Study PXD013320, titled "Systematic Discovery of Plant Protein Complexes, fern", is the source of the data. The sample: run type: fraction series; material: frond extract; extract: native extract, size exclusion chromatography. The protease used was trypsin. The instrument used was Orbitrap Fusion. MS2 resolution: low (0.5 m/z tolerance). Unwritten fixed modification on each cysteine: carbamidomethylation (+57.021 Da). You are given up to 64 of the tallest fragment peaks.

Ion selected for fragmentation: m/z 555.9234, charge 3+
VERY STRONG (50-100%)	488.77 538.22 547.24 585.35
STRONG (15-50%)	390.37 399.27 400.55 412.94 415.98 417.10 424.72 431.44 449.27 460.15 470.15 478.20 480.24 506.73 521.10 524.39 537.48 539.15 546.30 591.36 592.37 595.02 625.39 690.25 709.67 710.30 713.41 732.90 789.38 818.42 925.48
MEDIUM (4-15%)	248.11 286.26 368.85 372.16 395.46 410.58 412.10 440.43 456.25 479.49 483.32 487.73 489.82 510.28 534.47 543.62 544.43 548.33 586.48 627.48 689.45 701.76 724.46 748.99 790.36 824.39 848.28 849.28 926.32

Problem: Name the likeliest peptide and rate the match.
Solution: SNQHM[Oxidation]YAQVIDDTK (0.99)

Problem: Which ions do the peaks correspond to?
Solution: 248.11 [y2], 424.72 [b7++], 449.27 [b4-H2O], 460.15 [y4-H2O], 478.20 [y4], 488.77 [b8++], 538.22 [b9++], 591.36 [y5], 592.37 [y5 M+1], 595.02 [b10++], 690.25 [y6], 709.67 [b12++], 732.90 [y12++], 818.42 [y7], 848.28 [b7]

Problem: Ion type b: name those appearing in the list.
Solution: b7, b8, b9, b10 and b12.

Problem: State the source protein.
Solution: Large ribosomal subunit protein uL18c (KP509_13G022200, A0A8T2TE13), residues 82 to 95.

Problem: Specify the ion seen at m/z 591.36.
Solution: Assignment for m/z 591.36: y5, i.e. the last 5 residues (IDDTK), charge 1+.